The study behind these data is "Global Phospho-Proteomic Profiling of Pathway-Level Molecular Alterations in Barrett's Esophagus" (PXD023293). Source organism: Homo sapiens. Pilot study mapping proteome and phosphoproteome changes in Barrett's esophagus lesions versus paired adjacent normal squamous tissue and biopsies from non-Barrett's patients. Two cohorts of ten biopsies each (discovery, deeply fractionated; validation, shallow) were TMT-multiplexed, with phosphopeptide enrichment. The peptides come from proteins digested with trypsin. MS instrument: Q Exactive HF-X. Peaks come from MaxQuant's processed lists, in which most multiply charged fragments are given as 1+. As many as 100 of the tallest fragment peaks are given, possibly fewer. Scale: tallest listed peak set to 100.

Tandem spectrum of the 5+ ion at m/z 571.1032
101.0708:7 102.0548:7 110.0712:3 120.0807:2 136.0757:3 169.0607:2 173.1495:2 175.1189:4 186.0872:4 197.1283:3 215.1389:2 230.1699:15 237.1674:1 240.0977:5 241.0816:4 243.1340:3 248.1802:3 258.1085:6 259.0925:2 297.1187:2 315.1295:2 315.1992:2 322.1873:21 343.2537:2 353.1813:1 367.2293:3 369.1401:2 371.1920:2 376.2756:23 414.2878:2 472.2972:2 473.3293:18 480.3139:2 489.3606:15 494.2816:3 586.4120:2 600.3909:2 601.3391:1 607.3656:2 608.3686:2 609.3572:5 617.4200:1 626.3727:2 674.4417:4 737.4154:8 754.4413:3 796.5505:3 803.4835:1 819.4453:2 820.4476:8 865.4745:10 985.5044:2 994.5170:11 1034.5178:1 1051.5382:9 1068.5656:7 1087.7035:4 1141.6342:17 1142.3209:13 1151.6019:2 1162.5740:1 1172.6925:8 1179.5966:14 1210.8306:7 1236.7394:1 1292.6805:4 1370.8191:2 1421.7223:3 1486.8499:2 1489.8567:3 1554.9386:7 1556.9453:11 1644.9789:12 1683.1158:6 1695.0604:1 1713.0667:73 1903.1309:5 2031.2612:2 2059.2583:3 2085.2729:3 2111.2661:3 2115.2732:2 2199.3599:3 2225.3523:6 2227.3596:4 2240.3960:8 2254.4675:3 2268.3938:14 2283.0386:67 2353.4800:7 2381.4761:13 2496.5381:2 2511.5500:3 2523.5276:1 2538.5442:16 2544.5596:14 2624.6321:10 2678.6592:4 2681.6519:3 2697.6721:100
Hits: {"(tmt)-HLEQQEGQLEQLEEQEGQLK(tmt)": 0.99}
Formula: C116[13C]8H201N31[15N]2O43; Precursor mass error: +1.1 ppm; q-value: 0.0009; Protein's organism: Homo sapiens; Measured neutral mass: 2850.480 Da; Order taken from the database: Q11-Q15
Marked peaks: immonium Q (101.0708); immonium E (102.0548); immonium H (110.0712); intact tag (230.1699); b1+ (367.2293); y1+ (376.2756); b2+ (480.3139); y2+ (489.3606); y3-NH3+ (600.3909); b3+ (609.3572); y3+ (617.4200); y4+ (674.4417); b4+ (737.4154); y5+ (803.4835); b5+ (865.4745); y15-NH3++ (985.5044); b6+ (994.5170); b7-NH3+ (1034.5178); b7+ (1051.5382); a8+ (1151.6019); b8-NH3+ (1162.5740); b8+ (1179.5966); b9+ (1292.6805); b10+ (1421.7223)